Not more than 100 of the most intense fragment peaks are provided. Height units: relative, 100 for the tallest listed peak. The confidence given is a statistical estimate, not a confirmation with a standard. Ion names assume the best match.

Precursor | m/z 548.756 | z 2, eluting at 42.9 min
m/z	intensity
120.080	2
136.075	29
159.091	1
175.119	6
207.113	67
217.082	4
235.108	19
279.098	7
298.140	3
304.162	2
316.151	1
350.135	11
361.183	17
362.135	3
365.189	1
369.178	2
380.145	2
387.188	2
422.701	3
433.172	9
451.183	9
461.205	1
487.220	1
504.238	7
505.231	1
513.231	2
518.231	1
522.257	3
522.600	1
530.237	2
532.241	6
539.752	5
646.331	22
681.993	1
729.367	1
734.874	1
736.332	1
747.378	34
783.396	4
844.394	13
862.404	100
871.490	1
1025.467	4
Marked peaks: y1 (175.119), y2 (304.162), y3 (361.183), y5 (646.331), y6 (747.378), y7 (862.404), y8 (1025.467), b2 (235.108), b3 (350.135), b4 (451.183), b6 (736.332), y4-NH3 (530.237), y6-H2O (729.367), y6-H2O++ (365.189), y7-H2O (844.394), y7-H2O++ (422.701), y8-H2O++ (504.238), b4-H2O (433.172), b5-H2O (532.241), a2 (207.113), precursor-H2O++ (539.752), int. DT (217.082), int. YD (279.098), int. DTV-H2O (298.140), int. DTV (316.151), int. YDT-H2O (362.135), int. YDT (380.145), imm. Y (136.075), imm. W (159.091)
Proposed peptides: {"AYDTVWGER": "very high, 99%"}
Molecular formula: C49H69N13O16
Calculated monoisotopic mass: 1095.4985 Da
Intensity explained: 94%
Cleavages seen: 7 of 8
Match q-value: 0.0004
Measured neutral mass: 1095.497 Da
Residues the ladder does not order: V5-W6

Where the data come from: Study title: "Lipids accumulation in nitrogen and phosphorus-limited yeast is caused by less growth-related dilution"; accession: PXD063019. The study covers Yarrowia lipolytica and Rhodotorula toruloides. The sample: strain: IFO0880; material: cells; method: label-free data-dependent acquisition, Orbitrap Fusion Lumos. Digestion: trypsin. The technique used to fragment the peptides was HCD.